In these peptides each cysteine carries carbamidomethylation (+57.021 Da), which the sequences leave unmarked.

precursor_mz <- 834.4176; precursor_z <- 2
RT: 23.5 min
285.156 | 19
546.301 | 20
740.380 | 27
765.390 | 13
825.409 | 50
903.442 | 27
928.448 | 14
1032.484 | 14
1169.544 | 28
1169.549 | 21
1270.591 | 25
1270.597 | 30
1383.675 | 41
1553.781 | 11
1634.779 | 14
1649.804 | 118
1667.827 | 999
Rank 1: NGIITHEYGHGISNR (confident)
Modified residues: none; Formula: C71H110N24O23; Calculated monoisotopic mass: 1666.8176 Da; Mass error: +1.8 ppm; Backbone bonds with an ion: 8 of 14; Observed mass: 1666.821 Da; Specificity: one end was not made by the enzyme; Order taken from the database: G2-I3, G9-H10, G11-R15
Ion assignments: 1667.83: precursor | 825.41: precursor-18^2 | 1383.68: y12 | 1169.54: y10 | 740.38: y7 | 903.44: y8 | 1270.59: y11 | 546.30: y5 | 285.16: b3 | 928.45: b8 | 1032.48: y9 | 765.39: b7 | 1553.78: y14

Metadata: The sample was sourced from Chryseobacterium nematophagum. Conditions of this sample: material: culture supernatant (secreted proteins); genotype: wild type; time: overnight culture; extract: TCA precipitation. Cleavage enzyme: trypsin. Instrument of acquisition: timsTOF HT.